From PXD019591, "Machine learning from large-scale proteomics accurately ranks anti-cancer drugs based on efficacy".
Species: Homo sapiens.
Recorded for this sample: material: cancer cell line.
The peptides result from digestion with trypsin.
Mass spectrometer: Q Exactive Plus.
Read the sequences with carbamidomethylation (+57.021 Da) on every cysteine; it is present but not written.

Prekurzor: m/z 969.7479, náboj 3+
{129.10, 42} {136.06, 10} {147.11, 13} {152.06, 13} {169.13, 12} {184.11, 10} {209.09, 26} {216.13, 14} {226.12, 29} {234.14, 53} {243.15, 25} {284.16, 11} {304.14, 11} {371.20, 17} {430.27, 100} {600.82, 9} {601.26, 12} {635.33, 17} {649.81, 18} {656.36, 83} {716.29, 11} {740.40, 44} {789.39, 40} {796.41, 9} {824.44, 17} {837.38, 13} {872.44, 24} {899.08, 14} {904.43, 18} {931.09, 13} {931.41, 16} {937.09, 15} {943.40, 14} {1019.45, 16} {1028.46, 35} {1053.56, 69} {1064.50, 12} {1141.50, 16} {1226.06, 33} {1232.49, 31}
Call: NKQDDDLNCEPLS[+79.9663]PHNIT[+79.9663]PEPVSK - secure
Modified residues: phosphorylation on S13 and phosphorylation on T18 | Molecular formula: C115H185N33O49P2S | Calculated monoisotopic mass: 2906.2195 Da | Precursor mass error: +0.8 ppm | Share of listed intensity explained: 56% | Backbone bonds with an ion: 12 of 23 | Taxon: Homo sapiens | Measured neutral mass: 2906.222 Da | Order not fixed by the main ion series: N1-K2, L7-E10, P11-S13, P14-H15, N16-I17, P19-E20, P21-V22
Fragment assignments:
{129.10, 42}[y1-H2O] {136.06, 10}[n/a] {147.11, 13}[y1] {152.06, 13}[n/a] {169.13, 12}[n/a] {184.11, 10}[n/a] {209.09, 26}[n/a] {216.13, 14}[y2-H2O] {226.12, 29}[b2-NH3] {234.14, 53}[y2] {243.15, 25}[b2] {284.16, 11}[int(PVS)] {304.14, 11}[n/a] {371.20, 17}[b3] {430.27, 100}[y4] {600.82, 9}[y11-H3PO4^2] {601.26, 12}[b5] {635.33, 17}[n/a] {649.81, 18}[y11^2] {656.36, 83}[y6] {716.29, 11}[b6] {740.40, 44}[n/a] {789.39, 40}[y14-H3PO4^2] {796.41, 9}[n/a] {824.44, 17}[n/a] {837.38, 13}[y7] {872.44, 24}[n/a] {899.08, 14}[n/a] {904.43, 18}[n/a] {931.09, 13}[n/a] {931.41, 16}[n/a] {937.09, 15}[precursor-H3PO4^3] {943.40, 14}[n/a] {1019.45, 16}[n/a] {1028.46, 35}[n/a] {1053.56, 69}[n/a] {1064.50, 12}[y9] {1141.50, 16}[n/a] {1226.06, 33}[n/a] {1232.49, 31}[b10]